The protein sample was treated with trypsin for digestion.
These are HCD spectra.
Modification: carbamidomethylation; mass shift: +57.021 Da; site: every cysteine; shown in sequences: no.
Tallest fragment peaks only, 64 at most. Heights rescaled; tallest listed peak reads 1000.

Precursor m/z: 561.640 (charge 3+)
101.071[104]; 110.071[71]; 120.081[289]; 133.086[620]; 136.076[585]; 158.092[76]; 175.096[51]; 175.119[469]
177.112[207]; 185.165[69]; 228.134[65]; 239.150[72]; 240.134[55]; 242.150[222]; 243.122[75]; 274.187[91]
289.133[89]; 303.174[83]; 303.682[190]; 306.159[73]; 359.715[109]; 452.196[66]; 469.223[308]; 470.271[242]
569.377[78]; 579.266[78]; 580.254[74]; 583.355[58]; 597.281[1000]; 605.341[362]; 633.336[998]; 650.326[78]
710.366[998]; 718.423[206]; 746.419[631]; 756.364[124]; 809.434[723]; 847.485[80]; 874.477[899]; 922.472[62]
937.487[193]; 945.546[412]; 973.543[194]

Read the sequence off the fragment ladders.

Precursor at m/z 561.640 and 3+, hence neutral mass 1681.898 Da.

y series, C-terminal end first, starting from the mass of water plus a proton (19.018):
y1 175.119: +156.101 = R
y2 306.159: +131.040 = M
y3 469.223: +163.064 = Y
y4 597.281: +128.058 = Q
y5 710.366: +113.085 = L/I
y6 809.434: +99.068 = V
y7 937.487: +128.053 = Q
Taking the last y ion from MH+ leaves 745.42 = unidentified residues

b ladder as read from the N-terminus, with a proton (1.007) as the base:
b? 470.271: +469.264 = unidentified residues
b? 633.336: +163.065 = Y
b? 746.419: +113.083 = L/I
b? 874.477: +128.058 = Q
b? 973.543: +99.066 = V

What the steps support is <469.264>YLQVLQYMR; they leave the rest open. Leu and Ile weigh the same, so both are written L.

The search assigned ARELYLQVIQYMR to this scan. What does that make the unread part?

469.264: AREL, 469.265 by calculation
Calculated mass 1681.897 Da; observed 1681.898 Da.

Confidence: high, 99%
Labelled peaks: y1 at 175.119 | y2 at 306.159 | y3 at 469.223 | y4 at 597.281 | y5 at 710.366 | y6 at 809.434 | y7 at 937.487 | b4 at 470.271 | b5 at 633.336 | b6 at 746.419 | b7 at 874.477 | b8 at 973.543 | y1-NH3 at 158.092 | y2-NH3 at 289.133 | y3-NH3 at 452.196 | y4-H2O at 579.266 | y4-NH3 at 580.254 | a5 at 605.341 | a6 at 718.423 | a8 at 945.546 | QV internal at 228.134 | LQ internal at 242.150 | imm. Q at 101.071 | imm. Y at 136.076